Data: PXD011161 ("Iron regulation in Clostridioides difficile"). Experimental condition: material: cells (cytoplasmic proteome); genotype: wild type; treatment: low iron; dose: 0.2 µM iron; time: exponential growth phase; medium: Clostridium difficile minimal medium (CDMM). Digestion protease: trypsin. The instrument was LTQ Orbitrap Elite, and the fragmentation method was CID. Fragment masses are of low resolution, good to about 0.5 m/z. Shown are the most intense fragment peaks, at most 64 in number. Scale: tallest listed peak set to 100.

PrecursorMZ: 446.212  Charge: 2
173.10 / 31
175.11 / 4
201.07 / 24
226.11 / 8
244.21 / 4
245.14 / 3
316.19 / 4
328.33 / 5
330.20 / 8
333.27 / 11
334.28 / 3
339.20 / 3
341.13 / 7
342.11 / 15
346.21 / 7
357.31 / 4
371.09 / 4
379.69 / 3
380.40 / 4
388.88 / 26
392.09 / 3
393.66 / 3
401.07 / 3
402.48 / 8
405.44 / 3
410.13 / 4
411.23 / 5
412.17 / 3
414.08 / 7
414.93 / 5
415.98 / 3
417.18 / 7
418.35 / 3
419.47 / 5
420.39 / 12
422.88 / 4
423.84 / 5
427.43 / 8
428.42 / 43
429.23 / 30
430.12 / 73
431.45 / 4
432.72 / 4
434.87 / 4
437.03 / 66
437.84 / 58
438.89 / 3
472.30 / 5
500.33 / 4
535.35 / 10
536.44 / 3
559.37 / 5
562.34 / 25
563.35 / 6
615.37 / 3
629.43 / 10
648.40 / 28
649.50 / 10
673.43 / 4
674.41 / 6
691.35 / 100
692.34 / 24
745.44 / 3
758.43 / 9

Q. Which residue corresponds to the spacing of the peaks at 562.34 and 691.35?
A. For a gap of 129.01, the match is glutamate (E), with residue mass 129.04.

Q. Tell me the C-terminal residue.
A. Residue: arginine (R).

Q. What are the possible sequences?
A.
* SLENDGTR 0.95

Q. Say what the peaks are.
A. 173.10 -> a2 | 175.11 -> y1 | 201.07 -> b2 | 316.19 -> y3-NH3 | 330.20 -> b3 | 333.27 -> y3 | 437.03 -> prec-H2O 2+ | 559.37 -> b5 | 562.34 -> y5 | 563.35 -> y5 iso1 | 673.43 -> y6-H2O | 691.35 -> y6 | 692.34 -> y6 iso1